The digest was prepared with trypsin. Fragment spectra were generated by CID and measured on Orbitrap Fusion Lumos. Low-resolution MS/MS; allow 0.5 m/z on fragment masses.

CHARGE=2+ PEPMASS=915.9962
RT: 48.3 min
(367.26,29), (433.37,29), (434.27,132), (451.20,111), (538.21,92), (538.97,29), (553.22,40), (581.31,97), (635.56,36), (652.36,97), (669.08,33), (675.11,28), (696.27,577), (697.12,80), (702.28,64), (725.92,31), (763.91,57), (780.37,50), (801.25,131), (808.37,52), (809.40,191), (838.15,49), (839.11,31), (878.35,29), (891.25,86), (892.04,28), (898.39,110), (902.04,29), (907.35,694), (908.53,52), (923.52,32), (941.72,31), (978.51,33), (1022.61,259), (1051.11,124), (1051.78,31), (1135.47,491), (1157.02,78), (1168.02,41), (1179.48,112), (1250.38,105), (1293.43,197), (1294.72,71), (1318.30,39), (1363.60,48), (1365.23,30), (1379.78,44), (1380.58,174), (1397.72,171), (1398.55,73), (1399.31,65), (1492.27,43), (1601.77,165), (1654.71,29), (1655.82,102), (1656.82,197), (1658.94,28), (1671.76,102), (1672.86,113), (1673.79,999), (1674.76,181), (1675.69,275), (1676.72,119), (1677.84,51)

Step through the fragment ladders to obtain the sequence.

Precursor: m/z 915.9962; charge: 2+; neutral mass: 1829.978 Da.

Stepping through the y ions from the C-terminus, beginning from water plus a proton (19.018):
y1 451.20: +432.18 = K(+304.21)
y2 538.21: +87.01 = S
y3 652.36: +114.15 = N
y4 780.37: +128.01 = Q
y6 1022.61: +242.24 = a mass that would fit E + L/I, or N + Q
y7 1135.47: +112.86 = L/I
y8 1250.38: +114.91 = D
y9 1397.72: +147.34 = F
Gap between the last y ion and the whole peptide (MH+): 433.27 = E with the terminal +304.21

b series, read from the N-terminus, beginning at a proton (1.007):
b2 581.31: +580.30 = a mass that would fit E + F, or E + M(+15.99), or L/I + Y, after taking off the terminal +304.21
b3 696.27: +114.96 = D
b4 809.40: +113.13 = L/I
b5 923.52: +114.12 = N
b7 1179.48: +255.96 = tentatively Q + Q
b8 1293.43: +113.95 = N
b9 1380.58: +87.15 = S
From the last b ion to the whole peptide (MH+, less water): 432.39 = K(+304.21)

The complement of y 780.37 lies 128.10 from b 923.52: Q

Matched peptide: [+304.2071]-EFDINQQNSK[+304.2071]. Calculated mass: 1829.977 Da. Note that the steps do not separate L from I.

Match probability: 99%
Fragment matches: 433.37 y1-H2O, 434.27 b1 or y1-NH3, 451.20 y1, 538.21 y2, 553.22 a2, 581.31 b2, 652.36 y3, 696.27 b3, 697.12 b3 isotope, 780.37 y4, 809.40 b4, 891.25 y5-NH3, 923.52 b5, 1022.61 y6, 1135.47 y7, 1179.48 b7, 1250.38 y8, 1293.43 b8, 1363.60 b9-NH3, 1379.78 y9-H2O, 1380.58 b9, 1397.72 y9, 1398.55 y9 isotope